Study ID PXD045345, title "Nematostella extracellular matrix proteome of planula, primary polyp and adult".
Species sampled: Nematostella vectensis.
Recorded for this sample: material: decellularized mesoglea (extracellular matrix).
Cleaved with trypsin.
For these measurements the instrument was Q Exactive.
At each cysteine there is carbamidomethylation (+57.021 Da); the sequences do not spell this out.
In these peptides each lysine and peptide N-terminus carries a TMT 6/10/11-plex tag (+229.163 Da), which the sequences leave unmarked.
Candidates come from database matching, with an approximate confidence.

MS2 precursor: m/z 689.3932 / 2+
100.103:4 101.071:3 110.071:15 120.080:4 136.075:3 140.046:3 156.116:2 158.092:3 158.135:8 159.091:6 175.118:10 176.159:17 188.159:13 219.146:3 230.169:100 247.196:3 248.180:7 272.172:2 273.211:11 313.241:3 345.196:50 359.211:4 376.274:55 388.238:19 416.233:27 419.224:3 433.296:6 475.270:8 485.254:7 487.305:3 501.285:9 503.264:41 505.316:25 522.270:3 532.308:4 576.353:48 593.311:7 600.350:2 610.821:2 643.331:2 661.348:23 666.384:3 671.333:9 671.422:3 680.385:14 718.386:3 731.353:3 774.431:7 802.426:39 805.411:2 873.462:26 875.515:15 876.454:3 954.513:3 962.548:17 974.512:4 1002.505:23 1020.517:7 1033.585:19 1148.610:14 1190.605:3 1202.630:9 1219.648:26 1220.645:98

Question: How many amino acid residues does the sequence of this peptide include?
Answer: Residue count: 8.

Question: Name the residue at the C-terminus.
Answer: Lysine, written K.

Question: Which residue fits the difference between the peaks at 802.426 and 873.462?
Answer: A gap of 71.036 fits alanine (A), residue mass 71.037.

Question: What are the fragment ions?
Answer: 159.091: immonium W, 230.169: tag ion, 345.196: b1, 376.274: y1, 388.238: a2, 416.233: b2, 475.270: a3, 485.254: b3-18, 487.305: y2-18, 503.264: b3, 505.316: y2, 576.353: y3, 671.333: b4-18, 671.422: y4-18, 680.385: parent-18^2, 774.431: a5, 802.426: b5, 873.462: b6, 875.515: y5, 962.548: y6, 974.512: a7, 1002.505: b7, 1033.585: y7

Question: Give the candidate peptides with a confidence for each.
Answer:
* DASWLAEK (almost certain, 99%)